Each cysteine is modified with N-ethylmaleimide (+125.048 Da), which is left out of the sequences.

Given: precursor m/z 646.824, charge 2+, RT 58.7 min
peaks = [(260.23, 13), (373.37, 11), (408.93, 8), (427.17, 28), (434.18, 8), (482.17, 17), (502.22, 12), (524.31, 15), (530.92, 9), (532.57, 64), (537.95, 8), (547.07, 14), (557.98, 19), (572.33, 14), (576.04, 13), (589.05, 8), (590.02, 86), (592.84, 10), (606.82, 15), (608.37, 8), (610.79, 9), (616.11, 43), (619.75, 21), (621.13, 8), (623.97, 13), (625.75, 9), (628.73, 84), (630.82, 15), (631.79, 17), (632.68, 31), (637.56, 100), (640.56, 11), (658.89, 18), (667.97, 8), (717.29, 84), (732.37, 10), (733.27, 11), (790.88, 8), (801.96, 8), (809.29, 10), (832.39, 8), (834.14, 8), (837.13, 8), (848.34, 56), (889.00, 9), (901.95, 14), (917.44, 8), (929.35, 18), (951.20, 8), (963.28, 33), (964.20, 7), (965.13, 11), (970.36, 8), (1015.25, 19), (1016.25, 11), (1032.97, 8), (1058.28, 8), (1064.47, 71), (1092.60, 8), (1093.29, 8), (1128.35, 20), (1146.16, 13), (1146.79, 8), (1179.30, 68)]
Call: EVTDMTNELLK
P(correct): 99%
Elemental formula: C54H93N13O21S
Calculated mass: 1291.6330 Da
Explained intensity: 44%
Annotated peaks:
prec-H2O++ 637.56
y6 717.29
y9 1064.47
y9++ 532.57
y7 848.34
y5 616.11
y8 963.28
b4-H2O 427.17
b10-H2O 1128.35
b9-H2O 1015.25
y8++ 482.17
b5 576.04
y2 260.23
y4 502.22
b9-H2O isotope 1016.25
y8 isotope 964.20

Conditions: Proteolysis was carried out with trypsin. Spectra from Orbitrap Fusion Lumos, fragmentation method CID. Fragment m/z values are accurate only to about 0.5.